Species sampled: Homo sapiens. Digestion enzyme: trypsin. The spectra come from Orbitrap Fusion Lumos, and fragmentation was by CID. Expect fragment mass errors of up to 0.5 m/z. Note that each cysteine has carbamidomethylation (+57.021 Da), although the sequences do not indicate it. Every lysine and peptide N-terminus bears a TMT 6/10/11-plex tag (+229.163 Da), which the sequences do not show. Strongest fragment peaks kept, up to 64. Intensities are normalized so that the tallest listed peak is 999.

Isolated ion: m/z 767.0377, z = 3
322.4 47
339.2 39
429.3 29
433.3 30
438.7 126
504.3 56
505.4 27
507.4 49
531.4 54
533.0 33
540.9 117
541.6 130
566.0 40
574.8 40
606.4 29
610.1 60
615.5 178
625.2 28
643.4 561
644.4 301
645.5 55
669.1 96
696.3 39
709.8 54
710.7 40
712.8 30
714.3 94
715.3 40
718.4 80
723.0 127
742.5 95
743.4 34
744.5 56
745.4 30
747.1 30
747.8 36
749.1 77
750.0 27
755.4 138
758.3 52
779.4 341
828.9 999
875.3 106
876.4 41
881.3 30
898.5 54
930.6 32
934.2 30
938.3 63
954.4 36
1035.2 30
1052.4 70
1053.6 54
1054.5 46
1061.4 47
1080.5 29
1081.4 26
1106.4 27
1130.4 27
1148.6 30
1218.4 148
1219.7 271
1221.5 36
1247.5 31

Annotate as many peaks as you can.
504.3 y4+, 714.3 y6+, 881.3 y7+, 938.3 y8+, 1052.4 y9+, 712.8 y12++, 875.3 b6+, 1061.4 b7+, 1148.6 b8+, 1247.5 b9+, 709.8 b11++, 898.5 b14++, 696.3 y6-H2O+, 954.4 y9-H3PO4+, 779.4 y14-H3PO4++, 828.9 y15-H3PO4++, 615.5 b9-H2O++, 744.5 b12-H3PO4++, 718.4 a5+, 715.3 y6+ isotope, 876.4 b6+ isotope

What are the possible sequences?
QMGVTEWSVNGS(ph)PIDTLR, 99%

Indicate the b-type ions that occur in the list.
b6, b7, b8, b9, b11 and b14.

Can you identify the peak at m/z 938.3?
The ion at m/z 938.3 is y8+, corresponding to the last 8 residues (GSPIDTLR), charge 1+.

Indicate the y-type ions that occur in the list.
y4, y6, y7, y8, y9 and y12.